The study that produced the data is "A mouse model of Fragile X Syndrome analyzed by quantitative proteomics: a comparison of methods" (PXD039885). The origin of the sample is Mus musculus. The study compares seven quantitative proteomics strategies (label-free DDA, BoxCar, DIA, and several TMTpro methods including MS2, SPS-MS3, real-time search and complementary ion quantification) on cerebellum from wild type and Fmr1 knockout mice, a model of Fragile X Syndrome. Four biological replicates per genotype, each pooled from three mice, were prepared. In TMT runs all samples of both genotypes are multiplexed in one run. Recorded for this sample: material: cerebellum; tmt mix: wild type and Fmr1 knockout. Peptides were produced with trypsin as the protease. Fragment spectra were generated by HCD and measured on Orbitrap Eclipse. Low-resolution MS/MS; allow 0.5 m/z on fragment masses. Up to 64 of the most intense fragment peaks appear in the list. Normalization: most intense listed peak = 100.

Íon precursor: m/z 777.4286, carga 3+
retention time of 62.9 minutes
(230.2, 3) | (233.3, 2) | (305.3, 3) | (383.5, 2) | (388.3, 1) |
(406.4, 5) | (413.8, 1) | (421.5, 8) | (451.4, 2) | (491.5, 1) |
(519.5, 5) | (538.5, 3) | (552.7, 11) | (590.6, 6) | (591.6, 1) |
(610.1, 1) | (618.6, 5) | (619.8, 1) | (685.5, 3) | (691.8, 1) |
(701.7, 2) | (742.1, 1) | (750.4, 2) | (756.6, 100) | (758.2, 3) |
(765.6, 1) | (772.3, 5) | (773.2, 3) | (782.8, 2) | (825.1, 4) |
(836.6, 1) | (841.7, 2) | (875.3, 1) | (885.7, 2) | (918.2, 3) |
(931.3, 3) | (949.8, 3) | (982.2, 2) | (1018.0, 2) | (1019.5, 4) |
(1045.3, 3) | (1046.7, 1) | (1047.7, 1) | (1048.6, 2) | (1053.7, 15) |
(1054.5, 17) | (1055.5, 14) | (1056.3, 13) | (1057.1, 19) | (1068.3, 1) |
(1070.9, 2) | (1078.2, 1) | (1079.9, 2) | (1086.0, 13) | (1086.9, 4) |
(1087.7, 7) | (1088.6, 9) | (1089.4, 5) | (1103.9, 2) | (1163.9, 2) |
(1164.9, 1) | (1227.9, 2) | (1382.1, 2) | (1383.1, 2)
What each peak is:
- 451.4: y1
- 538.5: y2
- 685.5: y3
- 421.5: y4++
- 552.7: y6++
- 406.4: b1
- 519.5: b2
- 618.6: b3
- 836.6: b5
- 949.8: b6
- 590.6: a3
- 619.8: b3 M+1
Best candidate: [TMTpro]-TLVM[Oxidation]AIYDFDRFSK[TMTpro] - firm, 99%
Formula: C95[13C]14H170N20[15N]4O29S | Calculated mass: 2329.2637 Da | Mass error: +0.1 ppm | Intensity explained: 15% | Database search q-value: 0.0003 | Neutral mass: 2329.264 Da | Residues whose order the peaks leave open: M4-A5, Y7-D8, F9-D10